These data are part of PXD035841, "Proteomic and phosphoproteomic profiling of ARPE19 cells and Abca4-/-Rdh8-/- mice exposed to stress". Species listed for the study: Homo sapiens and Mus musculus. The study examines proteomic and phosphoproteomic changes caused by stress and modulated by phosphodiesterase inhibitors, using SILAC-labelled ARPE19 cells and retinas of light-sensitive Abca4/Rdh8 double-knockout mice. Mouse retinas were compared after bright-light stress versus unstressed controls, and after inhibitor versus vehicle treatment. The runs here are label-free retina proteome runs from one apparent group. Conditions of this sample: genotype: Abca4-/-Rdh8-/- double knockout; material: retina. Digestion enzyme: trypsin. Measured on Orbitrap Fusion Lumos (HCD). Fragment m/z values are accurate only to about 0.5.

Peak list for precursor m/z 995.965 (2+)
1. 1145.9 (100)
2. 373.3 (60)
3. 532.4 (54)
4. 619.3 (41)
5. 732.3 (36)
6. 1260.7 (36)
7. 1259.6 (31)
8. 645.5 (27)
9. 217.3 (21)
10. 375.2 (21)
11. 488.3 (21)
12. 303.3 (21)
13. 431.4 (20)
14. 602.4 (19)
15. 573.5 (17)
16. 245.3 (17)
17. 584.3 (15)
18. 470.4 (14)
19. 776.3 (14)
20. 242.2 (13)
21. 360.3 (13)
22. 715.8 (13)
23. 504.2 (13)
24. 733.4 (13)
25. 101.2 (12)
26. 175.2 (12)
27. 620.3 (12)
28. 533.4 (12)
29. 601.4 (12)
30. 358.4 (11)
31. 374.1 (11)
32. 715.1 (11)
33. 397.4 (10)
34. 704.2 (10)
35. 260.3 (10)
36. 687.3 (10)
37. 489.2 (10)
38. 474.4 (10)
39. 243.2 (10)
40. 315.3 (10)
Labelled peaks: 175.2: y1 +R; 303.3: y2 +Q; 431.4: y3 +Q; 532.4: y4 +T; 645.5: y5 +I; 1145.9: y9; 573.5: y9++; 1259.6: y10 +N; 687.3: y11++ +I; 245.3: b2 +ML; 373.3: b3 +Q; 504.2: b4 +M; 619.3: b5 +D; 732.3: b6 +I; 601.4: b5-H2O; 602.4: b5-NH3; 217.3: a2; 374.1: b3 M+1; 533.4: y4 M+1; 620.3: b5 M+1; 733.4: b6 M+1
Best candidate: MLQMDINPGC(cam)WITQQR (99%)
PTMs: carbamidomethylation on C10
Intensity explained: 68%
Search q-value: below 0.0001
Protein match: Guanylyl cyclase-activating protein 2 (Guca1b, Q8VBV8)
Position in protein: 180-195
Protein's organism: Mus musculus